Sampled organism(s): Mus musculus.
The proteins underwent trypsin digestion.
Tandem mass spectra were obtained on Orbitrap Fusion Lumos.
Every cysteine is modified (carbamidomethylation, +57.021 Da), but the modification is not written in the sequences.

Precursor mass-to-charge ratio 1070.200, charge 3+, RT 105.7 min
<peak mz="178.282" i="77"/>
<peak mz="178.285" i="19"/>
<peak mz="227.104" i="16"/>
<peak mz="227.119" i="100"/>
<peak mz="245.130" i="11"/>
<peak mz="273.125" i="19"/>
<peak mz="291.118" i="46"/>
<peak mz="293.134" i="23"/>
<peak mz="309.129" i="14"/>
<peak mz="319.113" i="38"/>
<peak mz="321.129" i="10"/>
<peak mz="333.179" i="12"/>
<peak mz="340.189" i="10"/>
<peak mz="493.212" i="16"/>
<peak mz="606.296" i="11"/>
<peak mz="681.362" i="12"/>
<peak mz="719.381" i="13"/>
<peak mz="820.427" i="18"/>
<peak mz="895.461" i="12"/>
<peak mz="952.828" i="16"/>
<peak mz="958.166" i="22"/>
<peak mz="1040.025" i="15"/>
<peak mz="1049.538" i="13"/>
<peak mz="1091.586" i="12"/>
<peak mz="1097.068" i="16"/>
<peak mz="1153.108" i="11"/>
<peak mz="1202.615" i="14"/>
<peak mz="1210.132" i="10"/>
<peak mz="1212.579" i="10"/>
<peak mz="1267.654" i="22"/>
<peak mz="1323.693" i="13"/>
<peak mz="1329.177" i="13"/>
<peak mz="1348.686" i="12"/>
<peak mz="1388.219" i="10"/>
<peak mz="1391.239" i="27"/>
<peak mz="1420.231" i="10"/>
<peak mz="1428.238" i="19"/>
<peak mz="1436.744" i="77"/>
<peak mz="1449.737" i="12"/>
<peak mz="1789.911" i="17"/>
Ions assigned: y3 at 333.179, y4 at 493.212, y5 at 606.296, y6 at 719.381, y7 at 820.427, y10 at 1091.586, y12 at 1348.686, y13 at 1449.737, y16 at 1789.911, y16^2+ at 895.461, y19^2+ at 1040.025, y21^2+ at 1153.108, y22^2+ at 1210.132, y24^2+ at 1323.693, y25^2+ at 1388.219, y26^2+ at 1436.744, y26^3+ at 958.166, y11-17 at 1202.615, y26-17^2+ at 1428.238, b2-64 at 273.125, b2-18 at 319.113, a2 at 309.129, int PE at 227.104, int FP at 245.130, int PEL at 340.189, int PELNNL at 681.362
Best hit: [+42.0106]-M[+15.9949]FPELNNLLSTTPDKTEQGTLTLLCDAK
Conf.: 0.85
Alternative assignments: [+42.0106]-MFP[+15.9949]ELNNLLSTTPDKTEQGTLTLLCDAK (0.15)
Same sequence; the site is what is uncertain.
Elemental formula: C138H226N34O49S2 | Theoretical neutral mass: 3207.5679 Da | Intensity explained: 53% | Backbone bonds with an ion: 15 of 27 | Protein: Elongator complex protein 6 (Elp6, Q8BK75) | Residues: 1-28 | Taxon: Mus musculus | Residues whose order the peaks leave open: M1-F2, L5-N6, S10-T12, P13-K15, E17-Q18, G19-L21, D26-K28